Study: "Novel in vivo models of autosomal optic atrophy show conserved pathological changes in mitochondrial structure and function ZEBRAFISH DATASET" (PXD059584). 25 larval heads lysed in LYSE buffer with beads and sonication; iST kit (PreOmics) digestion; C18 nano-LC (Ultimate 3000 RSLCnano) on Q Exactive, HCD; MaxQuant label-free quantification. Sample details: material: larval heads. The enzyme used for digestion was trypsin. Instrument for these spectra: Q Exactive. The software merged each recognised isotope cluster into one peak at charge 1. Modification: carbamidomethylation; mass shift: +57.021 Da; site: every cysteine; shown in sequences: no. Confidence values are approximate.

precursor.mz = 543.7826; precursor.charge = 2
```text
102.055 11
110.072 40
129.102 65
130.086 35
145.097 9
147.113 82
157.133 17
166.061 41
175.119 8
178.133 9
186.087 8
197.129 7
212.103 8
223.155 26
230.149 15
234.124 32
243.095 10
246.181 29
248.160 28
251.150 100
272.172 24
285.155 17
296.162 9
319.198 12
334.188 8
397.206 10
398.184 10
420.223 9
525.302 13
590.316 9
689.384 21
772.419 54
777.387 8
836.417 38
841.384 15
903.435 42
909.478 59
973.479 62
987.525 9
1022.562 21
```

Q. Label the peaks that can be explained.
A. 147.113 y1, 246.181 y2, 590.316 y5, 689.384 y6, 836.417 y7, 973.479 y8, 251.150 b2, 398.184 b3, 841.384 b7, 129.102 y1-H2O, 130.086 y1-NH3, 772.419 y7-CH4SO, 909.478 y8-CH4SO, 334.188 b3-CH4SO, 777.387 b7-CH4SO, 223.155 a2, 102.055 imm. E, 110.072 imm. H

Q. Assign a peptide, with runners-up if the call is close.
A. LHM[+15.9949]VTNEVK (confidence 0.99)

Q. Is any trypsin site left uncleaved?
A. None were missed.

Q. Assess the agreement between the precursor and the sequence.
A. Taking 543.7842 as the calculated m/z, the error equals -3.0 ppm.

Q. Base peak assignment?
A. Ion: b2. m/z: 251.150. Corresponds to the first 2 residues (LH), charge 1+.

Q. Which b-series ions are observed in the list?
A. b2, b3 and b7.